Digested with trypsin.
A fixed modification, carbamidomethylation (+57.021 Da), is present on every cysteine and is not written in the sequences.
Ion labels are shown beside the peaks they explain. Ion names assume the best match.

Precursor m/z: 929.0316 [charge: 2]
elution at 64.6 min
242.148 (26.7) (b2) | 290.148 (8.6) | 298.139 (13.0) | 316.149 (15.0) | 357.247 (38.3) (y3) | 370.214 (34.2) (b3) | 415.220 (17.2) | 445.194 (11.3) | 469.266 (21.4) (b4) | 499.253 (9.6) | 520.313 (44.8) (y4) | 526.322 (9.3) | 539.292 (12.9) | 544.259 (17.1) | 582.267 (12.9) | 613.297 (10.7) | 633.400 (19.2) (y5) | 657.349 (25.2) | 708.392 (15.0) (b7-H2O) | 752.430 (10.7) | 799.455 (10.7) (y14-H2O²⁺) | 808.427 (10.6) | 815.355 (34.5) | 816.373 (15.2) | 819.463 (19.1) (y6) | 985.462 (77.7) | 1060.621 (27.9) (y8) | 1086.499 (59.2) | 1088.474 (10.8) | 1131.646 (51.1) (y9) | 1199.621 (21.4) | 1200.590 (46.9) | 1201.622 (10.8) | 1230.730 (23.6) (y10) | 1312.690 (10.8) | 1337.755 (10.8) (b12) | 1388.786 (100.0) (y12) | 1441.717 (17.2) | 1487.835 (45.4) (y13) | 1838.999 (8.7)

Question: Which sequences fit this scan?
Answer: LQQVGTVAQLWIYPIK
Reliability: 99%

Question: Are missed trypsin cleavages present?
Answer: It has none.

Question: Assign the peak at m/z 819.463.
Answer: Ion y6 is the peak at m/z 819.463: the last 6 residues (WIYPIK), charge 1+.

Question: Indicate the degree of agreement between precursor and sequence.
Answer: That is an error of -4.0 ppm, since the calculated m/z is 929.0353.

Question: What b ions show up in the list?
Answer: b2, b3, b4 and b12.